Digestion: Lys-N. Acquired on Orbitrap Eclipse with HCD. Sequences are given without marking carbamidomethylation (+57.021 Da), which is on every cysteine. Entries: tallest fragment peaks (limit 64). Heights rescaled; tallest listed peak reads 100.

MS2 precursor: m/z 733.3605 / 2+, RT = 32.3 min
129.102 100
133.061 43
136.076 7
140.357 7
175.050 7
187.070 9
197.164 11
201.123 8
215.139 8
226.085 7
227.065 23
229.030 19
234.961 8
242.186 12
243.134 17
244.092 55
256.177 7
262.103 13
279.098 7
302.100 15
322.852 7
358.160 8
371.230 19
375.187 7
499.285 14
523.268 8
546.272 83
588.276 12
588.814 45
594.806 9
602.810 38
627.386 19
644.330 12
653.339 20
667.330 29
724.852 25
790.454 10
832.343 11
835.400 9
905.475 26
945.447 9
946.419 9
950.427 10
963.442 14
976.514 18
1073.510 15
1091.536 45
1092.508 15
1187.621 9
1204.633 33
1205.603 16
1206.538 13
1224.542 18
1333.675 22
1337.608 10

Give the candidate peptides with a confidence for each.
KIEQKYDADLEN [confident]

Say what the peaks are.
133.061 → y1+
136.076 → Imm-Y
187.070 → internal DA
215.139 → internal IE-CO
242.186 → b2+
243.134 → internal IE
244.092 → y2-H2O+
262.103 → y2+
279.098 → internal YD
302.100 → internal DAD
358.160 → y3-NH3+
371.230 → b3+
375.187 → y3+
499.285 → b4+
546.272 → b9++
602.810 → b10++
627.386 → b5+
667.330 → b11++
724.852 → parent-NH3++
790.454 → b6+
905.475 → b7+
950.427 → y8-NH3+
976.514 → b8+
1073.510 → b9-H2O+
1091.536 → b9+
1204.633 → b10+
1206.538 → y10-H2O+
1224.542 → y10+
1333.675 → b11+
1337.608 → y11+

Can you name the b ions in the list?
b2, b3, b4, b5, b6, b7, b8, b9, b10 and b11.

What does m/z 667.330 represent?
What appears at m/z 667.330 is b11++, namely the first 11 residues (KIEQKYDADLE), charge 2+.